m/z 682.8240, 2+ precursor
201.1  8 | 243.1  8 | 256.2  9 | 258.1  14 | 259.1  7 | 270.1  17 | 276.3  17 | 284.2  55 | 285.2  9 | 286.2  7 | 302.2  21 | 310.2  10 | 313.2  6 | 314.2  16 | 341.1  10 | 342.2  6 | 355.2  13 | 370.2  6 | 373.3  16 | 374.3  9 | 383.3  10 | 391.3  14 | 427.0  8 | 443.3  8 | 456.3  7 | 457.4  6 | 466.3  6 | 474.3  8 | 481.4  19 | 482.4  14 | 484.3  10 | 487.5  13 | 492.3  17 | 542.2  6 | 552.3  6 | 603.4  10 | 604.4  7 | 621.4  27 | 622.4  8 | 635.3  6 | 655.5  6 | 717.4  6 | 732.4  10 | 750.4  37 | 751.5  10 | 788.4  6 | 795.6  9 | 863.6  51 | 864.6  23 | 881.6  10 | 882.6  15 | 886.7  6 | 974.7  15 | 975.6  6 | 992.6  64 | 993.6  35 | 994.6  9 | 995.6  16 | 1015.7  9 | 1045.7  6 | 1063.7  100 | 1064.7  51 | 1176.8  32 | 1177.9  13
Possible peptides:
- STLAELEETDEK (prob. 0.99)
Modifications: none; Calculated monoisotopic mass: 1363.6355 Da; Error: -1.5 ppm; Share of listed intensity explained: 64%; Precursor neutral mass: 1363.633 Da; Order taken from the database: S1-T2, E11-K12
Marked peaks: 276.3: y2, 284.2: b3-H2O, 302.2: b3, 355.2: b4-H2O, 373.3: b4, 391.3: y3, 484.3: b5-H2O, 492.3: y4, 603.4: y5-H2O, 621.4: y5, 622.4: y5 isotope, 732.4: y6-H2O, 750.4: y6, 751.5: y6 isotope, 863.6: y7, 864.6: y7 isotope, 974.7: b9, 992.6: y8, 993.6: y8 isotope, 1045.7: y9-H2O, 1063.7: y9, 1064.7: y9 isotope, 1176.8: y10, 1177.9: y10 isotope

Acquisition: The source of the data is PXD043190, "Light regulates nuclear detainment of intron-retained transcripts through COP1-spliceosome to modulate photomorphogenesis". The sample is from Arabidopsis thaliana. Sample details: genotype: DCS4 overexpression (Flag tag); treatment: immunoprecipitation bait DCS4 (Flag tag). The proteins underwent trypsin digestion. Fragmentation was carried out by HCD, with Orbitrap Fusion as the instrument. Fragment masses are of low resolution, good to about 0.5 m/z.